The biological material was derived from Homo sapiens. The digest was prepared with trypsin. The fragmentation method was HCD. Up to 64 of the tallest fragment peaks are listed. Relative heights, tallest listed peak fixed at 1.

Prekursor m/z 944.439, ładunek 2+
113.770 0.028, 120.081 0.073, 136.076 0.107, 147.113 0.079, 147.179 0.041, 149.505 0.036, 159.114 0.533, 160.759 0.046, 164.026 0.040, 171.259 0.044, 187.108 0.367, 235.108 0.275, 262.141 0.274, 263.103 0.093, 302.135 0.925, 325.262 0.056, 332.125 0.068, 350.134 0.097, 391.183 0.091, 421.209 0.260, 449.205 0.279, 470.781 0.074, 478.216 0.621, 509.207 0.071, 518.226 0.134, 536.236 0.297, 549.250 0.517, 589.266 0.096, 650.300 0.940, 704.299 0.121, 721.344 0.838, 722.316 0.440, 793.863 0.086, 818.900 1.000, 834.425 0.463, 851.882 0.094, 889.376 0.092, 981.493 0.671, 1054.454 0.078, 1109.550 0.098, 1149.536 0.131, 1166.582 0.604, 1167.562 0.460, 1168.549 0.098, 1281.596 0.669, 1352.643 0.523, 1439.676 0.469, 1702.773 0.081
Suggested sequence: SVDFSADGQFLATASEDK, probability 99%
Mods: none | Elemental formula: C81H122N20O32 | Explained intensity: 80%
Fragment ions:
immonium F: 120.081
y1: 147.113
a2: 159.114
b2: 187.108
int FS: 235.108
y2: 262.141
int DF: 263.103
b3: 302.135
int DFS-H2O: 332.125
int DFS: 350.134
y3: 391.183
a4: 421.209
b4: 449.205
y4: 478.216
b5-H2O: 518.226
b5: 536.236
y5: 549.250
b6-H2O: 589.266
y6: 650.300
b7-H2O: 704.299
y7: 721.344
y15 2+: 793.863
y8: 834.425
b9-H2O: 889.376
y9: 981.493
b10: 1054.454
y10: 1109.550
b11-H2O: 1149.536
y11: 1166.582
y12: 1281.596
y13: 1352.643
y14: 1439.676